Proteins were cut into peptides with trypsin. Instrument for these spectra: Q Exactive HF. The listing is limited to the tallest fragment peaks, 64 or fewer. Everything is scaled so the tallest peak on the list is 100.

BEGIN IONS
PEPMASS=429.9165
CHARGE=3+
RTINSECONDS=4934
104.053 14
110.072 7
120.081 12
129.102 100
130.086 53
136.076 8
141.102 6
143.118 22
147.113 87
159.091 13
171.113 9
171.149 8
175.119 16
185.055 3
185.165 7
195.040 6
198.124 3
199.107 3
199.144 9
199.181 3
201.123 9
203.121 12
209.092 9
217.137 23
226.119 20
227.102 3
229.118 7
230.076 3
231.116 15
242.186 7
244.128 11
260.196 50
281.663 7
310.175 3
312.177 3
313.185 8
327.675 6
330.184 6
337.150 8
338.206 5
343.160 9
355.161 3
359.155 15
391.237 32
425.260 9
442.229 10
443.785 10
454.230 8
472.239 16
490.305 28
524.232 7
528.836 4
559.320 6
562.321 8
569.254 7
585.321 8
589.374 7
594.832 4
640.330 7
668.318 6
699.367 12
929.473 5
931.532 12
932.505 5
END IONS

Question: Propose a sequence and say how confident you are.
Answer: IDKDLNVVMIK (prob. 0.99)

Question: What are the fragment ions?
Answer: 129.102: y1-H2O, 147.113: y1, 130.086: y1-NH3, 260.196: y2, 391.237: y3, 490.305: y4, 472.239: b4, 359.155: internal DKD, 231.116: internal VM, 104.053: M immonium, 931.532: y8, 203.121: internal VM-CO, 699.367: b6, 244.128: internal DK, 442.229: internal DLNV, 201.123: a2, 343.160: internal DLN, 199.144: internal VV, 171.149: internal VV-CO, 313.185: internal NVV, 454.230: b4-H2O, 585.321: b5, 229.118: b2, 589.374: y5, 242.186: y2-H2O, 330.184: internal VVM

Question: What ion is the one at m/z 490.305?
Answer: m/z 490.305 is identified as y4, representing the last 4 residues (VMIK), charge 1+.